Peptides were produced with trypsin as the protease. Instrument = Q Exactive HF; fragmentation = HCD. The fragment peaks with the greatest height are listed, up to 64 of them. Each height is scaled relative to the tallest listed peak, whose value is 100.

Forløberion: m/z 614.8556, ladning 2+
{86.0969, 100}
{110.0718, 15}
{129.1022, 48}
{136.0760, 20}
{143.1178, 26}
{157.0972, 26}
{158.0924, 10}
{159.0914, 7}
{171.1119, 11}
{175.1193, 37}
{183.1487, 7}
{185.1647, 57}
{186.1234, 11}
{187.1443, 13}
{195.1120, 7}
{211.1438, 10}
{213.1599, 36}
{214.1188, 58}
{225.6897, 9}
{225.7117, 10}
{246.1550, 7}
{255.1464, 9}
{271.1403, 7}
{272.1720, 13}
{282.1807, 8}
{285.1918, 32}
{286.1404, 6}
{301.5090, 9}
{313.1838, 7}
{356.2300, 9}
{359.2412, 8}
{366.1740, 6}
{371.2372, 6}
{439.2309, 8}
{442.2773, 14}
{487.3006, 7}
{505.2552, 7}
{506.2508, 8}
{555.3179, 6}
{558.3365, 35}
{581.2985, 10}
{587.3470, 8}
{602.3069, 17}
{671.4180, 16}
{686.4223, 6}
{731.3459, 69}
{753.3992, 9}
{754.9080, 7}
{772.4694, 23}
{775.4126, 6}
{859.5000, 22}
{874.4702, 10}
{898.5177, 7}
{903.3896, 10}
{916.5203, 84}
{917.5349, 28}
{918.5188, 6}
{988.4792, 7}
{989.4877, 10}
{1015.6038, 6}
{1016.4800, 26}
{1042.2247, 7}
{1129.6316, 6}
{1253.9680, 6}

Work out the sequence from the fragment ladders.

The precursor appears at m/z 614.8556 with charge 2+; its neutral mass is 1227.697 Da.

y fragments, read from the C-terminus, starting with one water and one proton (19.018):
y1 175.1193: +156.1015 = R
y3 359.2412: +184.1219 = perhaps A + L/I (order unknown)
y4 487.3006: +128.0594 = Q
y5 558.3365: +71.0359 = A
y6 671.4180: +113.0815 = L/I
y7 772.4694: +101.0514 = T
y8 859.5000: +87.0306 = S
y9 916.5203: +57.0203 = G
y(n) 1129.6316: +213.1113 = perhaps G + R, or N + V (order unknown)
From the last y ion to the intact peptide (MH+): 99.07 = V

Reading the b ions from the N-terminus, with a proton (1.007) as the start:
b(n) 157.0972: +156.0899 = perhaps R, or G + V (order unknown)
b(n) 214.1188: +57.0216 = G
b(n) 313.1838: +99.0650 = V

From b 157.0972, y 1129.6316 and the neutral mass: 57.02 = G

Combined: VGGVGSTLAQ[gap 184.1219]R. These steps give only the mass of each gap. Read L as L or I.

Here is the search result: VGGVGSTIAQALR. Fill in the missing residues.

The gap of 184.1219 is AL, calculated 184.121.
Its calculated mass is 1227.694 Da, and the precursor gives 1227.697.

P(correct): 99%
Assigned peaks: y1 (175.1193) | y3 (359.2412) | y4 (487.3006) | y5 (558.3365) | y6 (671.4180) | y7 (772.4694) | y8 (859.5000) | y9 (916.5203) | y12 (1129.6316) | b2 (157.0972) | b3 (214.1188) | b4 (313.1838) | y1-NH3 (158.0924) | y9-H2O (898.5177) | b6-H2O (439.2309) | a2 (129.1022) | a3 (186.1234) | a4 (285.1918) | internal AQA (271.1403) | immonium L/I (86.0969)